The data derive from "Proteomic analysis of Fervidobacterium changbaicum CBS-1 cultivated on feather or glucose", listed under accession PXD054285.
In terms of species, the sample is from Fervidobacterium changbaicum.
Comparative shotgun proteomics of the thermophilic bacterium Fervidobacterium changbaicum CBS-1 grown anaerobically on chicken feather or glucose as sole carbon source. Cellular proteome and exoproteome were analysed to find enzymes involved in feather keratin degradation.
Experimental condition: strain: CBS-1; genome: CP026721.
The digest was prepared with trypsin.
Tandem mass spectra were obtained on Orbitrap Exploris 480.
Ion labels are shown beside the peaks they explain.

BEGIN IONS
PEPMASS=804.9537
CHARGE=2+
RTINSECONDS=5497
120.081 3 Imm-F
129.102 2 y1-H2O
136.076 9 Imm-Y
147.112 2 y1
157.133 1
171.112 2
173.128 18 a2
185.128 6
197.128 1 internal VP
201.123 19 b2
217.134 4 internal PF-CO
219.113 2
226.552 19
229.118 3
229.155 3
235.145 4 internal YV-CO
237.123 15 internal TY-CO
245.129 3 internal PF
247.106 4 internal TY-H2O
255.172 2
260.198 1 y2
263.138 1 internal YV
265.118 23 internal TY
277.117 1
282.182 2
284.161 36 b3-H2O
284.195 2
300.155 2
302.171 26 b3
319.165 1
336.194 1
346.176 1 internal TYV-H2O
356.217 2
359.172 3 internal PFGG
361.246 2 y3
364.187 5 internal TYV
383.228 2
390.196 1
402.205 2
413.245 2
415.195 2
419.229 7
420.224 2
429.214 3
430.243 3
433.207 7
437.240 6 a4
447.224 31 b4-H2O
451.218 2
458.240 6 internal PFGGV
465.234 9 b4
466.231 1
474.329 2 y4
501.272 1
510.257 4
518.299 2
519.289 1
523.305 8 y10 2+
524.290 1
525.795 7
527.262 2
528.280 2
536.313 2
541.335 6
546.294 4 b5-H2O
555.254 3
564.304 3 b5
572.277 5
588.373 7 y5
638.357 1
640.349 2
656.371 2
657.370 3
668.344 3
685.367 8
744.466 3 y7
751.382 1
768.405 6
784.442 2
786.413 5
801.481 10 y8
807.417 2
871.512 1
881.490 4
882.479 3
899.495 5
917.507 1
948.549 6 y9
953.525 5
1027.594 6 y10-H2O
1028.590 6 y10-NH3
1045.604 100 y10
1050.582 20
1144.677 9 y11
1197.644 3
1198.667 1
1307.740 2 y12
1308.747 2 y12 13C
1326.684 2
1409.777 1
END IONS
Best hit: SITYVPFGGVNLTLK (secure, 99%)
Mods: none; Calculated mass: 1607.8923 Da; Precursor error: +0.3 ppm; Matched intensity: 66%; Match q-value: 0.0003; From protein: Uncharacterized protein (CBS1_07155, A0AAE5XCQ6); Protein positions: 75-89; Protein's organism: Fervidobacterium changbaicum; Order taken from the database: S1-I2, G9-V10